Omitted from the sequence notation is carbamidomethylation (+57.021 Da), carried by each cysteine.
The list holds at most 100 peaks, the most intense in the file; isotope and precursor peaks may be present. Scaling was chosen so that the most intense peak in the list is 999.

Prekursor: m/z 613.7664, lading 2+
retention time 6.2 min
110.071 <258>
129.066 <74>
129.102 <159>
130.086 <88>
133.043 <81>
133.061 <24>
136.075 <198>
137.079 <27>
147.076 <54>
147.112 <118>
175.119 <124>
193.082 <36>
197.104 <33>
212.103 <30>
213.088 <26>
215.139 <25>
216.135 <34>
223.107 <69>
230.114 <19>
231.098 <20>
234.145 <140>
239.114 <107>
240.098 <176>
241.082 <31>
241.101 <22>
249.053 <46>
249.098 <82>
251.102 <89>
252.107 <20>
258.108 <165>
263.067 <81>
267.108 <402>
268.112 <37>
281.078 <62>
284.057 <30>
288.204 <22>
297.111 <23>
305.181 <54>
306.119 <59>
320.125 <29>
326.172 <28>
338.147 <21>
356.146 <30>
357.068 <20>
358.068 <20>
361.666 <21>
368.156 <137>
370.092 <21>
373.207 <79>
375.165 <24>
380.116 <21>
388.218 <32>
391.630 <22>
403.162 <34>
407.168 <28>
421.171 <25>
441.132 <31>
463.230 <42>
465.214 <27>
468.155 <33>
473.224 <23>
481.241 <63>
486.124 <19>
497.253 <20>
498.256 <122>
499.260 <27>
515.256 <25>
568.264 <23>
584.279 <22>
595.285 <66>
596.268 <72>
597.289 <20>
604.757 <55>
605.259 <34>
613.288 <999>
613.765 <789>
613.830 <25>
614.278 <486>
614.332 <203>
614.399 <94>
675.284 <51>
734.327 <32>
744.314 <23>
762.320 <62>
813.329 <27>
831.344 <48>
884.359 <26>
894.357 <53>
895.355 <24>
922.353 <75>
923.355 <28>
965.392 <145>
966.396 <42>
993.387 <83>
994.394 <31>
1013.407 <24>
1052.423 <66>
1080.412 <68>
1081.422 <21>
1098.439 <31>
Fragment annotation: 613.765: parent²⁺, 129.102: y(1)-H2O, 965.392: a(9), 234.145: y(2), 147.112: y(1), 130.086: y(1)-NH3, 993.387: b(9), 133.043: immonium C(cam), 922.353: b(8), 1080.412: b(10), 1052.423: a(10), 762.320: b(7), 604.757: parent-H2O²⁺, 305.181: y(3), 894.357: a(8), 675.284: b(6), 966.396: a(9) M+1, 605.259: parent-H2O²⁺ M+1, 216.135: y(2)-H2O, 197.104: b(2)-NH3, 734.327: a(7), 994.394: b(9) M+1, 923.355: b(8) M+1, 407.168: y(7)²⁺, 465.214: y(4), 813.329: y(7), 884.359: y(8), 515.256: b(5), 895.355: a(8) M+1, 1013.407: y(9), 744.314: b(7)-H2O, 1081.422: b(10) M+1, 338.147: b(6)²⁺
Top hit: GREATCSCASK, probability 0.99
Molecular formula: C45H79N17O19S2; Precursor mass error: +0.2 ppm; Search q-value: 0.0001; Protein match: Retinal-specific phospholipid-transporting ATPase ABCA4 (ABCA4, F1MWM0); Protein positions: 1172-1182; Measured neutral mass: 1225.518 Da; Order taken from the database: G1-R2

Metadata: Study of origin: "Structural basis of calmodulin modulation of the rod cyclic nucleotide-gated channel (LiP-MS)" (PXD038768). The sample is from Bos taurus. Rod outer segments in LiP buffer, calmodulin titration, 5 min proteinase K or water, boiled, deoxycholate, TCEP/iodoacetamide, trypsin/Lys-C, C18 cleanup; Easy-nLC 1200 C18 120 min gradient, Orbitrap Exploris 480, 41-window DIA; pooled DDA for library. The digest was prepared with trypsin. Mass spectrometer Orbitrap Exploris 480, fragmentation HCD.